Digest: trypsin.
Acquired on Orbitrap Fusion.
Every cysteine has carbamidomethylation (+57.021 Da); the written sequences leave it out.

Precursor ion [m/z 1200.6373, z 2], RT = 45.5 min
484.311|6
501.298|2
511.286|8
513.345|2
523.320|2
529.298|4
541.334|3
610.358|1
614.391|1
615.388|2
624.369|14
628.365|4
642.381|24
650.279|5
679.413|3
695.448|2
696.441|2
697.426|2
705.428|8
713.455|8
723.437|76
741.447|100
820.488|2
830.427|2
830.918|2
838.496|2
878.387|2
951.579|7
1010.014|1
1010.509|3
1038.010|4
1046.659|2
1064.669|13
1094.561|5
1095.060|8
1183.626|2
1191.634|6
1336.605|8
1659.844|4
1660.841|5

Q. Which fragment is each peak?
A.
- b5+, 484.311
- b6-H2O+, 523.320
- b6+, 541.334
- b7-H2O+, 624.369
- b7+, 642.381
- y5+, 650.279
- a8+, 713.455
- b8-H2O+, 723.437
- b8+, 741.447
- b9-H2O+, 820.488
- y14++, 830.427
- b9+, 838.496
- y7+, 878.387
- b10+, 951.579
- y19++, 1038.010
- b11-H2O+, 1046.659
- b11+, 1064.669
- y20++, 1094.561
- y20++ iso1, 1095.060
- precursor-H2O++, 1191.634
- y11+, 1336.605
- y14+, 1659.844
- y14+ iso1, 1660.841

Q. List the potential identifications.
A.
1. LVLGTGTVPILPDFVDLNEMEK (99%)

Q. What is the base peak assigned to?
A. m/z 741.447: b8+, the first 8 residues (LVLGTGTV), charge 1+.